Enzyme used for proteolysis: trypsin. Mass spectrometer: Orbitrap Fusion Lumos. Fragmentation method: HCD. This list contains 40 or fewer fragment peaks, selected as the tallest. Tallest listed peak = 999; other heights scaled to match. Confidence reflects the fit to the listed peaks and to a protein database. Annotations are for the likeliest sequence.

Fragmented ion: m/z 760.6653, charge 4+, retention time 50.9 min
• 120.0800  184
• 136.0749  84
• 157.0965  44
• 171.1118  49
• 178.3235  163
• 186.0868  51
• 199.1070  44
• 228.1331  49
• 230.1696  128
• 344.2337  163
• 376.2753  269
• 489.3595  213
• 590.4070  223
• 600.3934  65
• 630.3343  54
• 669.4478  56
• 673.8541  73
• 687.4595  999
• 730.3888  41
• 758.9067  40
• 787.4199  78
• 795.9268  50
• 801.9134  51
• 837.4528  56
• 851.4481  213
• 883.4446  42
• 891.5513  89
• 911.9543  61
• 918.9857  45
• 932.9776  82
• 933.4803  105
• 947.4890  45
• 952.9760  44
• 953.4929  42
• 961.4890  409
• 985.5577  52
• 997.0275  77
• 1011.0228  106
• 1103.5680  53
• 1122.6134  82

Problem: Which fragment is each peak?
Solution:
m/z 120.0800: immonium F
m/z 136.0749: immonium Y
m/z 157.0965: b2
m/z 171.1118: internal AV
m/z 186.0868: internal GQ
m/z 199.1070: internal PT
m/z 228.1331: b3
m/z 230.1696: cleaved tag
m/z 344.2337: y4^2
m/z 376.2753: y1
m/z 489.3595: y2
m/z 590.4070: y3
m/z 630.3343: b10^2
m/z 669.4478: y4-H2O
m/z 673.8541: b11^2
m/z 687.4595: y4
m/z 730.3888: b12^2
m/z 758.9067: b13^2
m/z 787.4199: b14^2
m/z 851.4481: b15^2
m/z 891.5513: y6
m/z 932.9776: b16^2
m/z 933.4803: b16^2 isotope
m/z 952.9760: b17-NH3^2
m/z 961.4890: b17^2
m/z 985.5577: b8
m/z 1011.0228: b18^2
m/z 1103.5680: b20^2
m/z 1122.6134: b9

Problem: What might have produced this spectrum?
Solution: VGAVDADK[+229.1629]HHSLGGQYGVQGFPTIK[+229.1629]
Certainty: 99%
Other candidates: none close

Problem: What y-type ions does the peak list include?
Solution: y1, y2, y3, y4 and y6.

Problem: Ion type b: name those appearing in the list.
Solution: b2, b3, b8, b9, b10, b11, b12, b13, b14, b15, b16, b17, b18 and b20.

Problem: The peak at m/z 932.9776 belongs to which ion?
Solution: mz=932.9776; ion=b16^2; description=the first 16 residues (VGAVDADKHHSLGGQY), charge 2+